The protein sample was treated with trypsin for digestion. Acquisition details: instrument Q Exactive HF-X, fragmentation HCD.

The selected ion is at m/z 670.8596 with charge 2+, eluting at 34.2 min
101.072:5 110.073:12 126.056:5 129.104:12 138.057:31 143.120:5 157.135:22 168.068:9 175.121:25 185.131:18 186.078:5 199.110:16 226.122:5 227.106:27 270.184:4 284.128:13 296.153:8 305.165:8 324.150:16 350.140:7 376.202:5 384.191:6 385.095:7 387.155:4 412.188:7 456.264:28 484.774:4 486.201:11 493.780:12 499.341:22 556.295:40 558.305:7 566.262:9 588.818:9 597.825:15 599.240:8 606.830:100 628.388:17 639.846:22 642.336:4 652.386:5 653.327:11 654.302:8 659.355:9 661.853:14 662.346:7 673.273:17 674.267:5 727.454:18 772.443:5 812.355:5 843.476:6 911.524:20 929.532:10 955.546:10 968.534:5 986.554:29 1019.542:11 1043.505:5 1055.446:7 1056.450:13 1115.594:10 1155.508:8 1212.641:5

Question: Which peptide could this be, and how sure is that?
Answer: GAPEGW[Oxidation]VEPVKR, highly likely

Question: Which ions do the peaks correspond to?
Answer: y1 = 175.121, y4 = 499.341, y5 = 628.388, y6 = 727.454, y7 = 929.532, y8 = 986.554, y8(2+) = 493.780, y9 = 1115.594, y9(2+) = 558.305, y10(2+) = 606.830, b3 = 226.122, b5 = 412.188, y7-H2O = 911.524, y7-H2O(2+) = 456.264, y8-H2O(2+) = 484.774, y10-H2O(2+) = 597.825, a2 = 101.072, a5 = 384.191, prec-H2O(2+) = 661.853, prec-NH3(2+) = 662.346, int. PE-CO = 199.110, int. PE = 227.106, int. PEG = 284.128, int. PEGW[Oxidation] = 486.201

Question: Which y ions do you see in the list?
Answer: y1, y4, y5, y6, y7, y8, y9 and y10.